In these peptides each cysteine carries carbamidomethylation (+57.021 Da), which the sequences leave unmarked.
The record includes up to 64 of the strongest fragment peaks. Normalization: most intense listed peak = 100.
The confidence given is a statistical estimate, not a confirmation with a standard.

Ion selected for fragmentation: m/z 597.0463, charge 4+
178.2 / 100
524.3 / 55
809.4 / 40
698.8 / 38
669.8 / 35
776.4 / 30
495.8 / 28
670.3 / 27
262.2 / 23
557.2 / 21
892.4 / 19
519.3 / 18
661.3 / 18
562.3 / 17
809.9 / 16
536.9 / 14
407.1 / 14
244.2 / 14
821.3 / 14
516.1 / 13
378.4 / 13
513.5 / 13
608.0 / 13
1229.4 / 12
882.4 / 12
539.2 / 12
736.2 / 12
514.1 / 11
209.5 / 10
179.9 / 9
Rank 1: unidentified
Observed mass: 2384.156 Da

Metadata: Origin (species): Plasmodium berghei anka. Experimental condition: strain: ANKA; extract: anti-HA co-immunoprecipitation. Expect fragment mass errors of up to 0.5 m/z.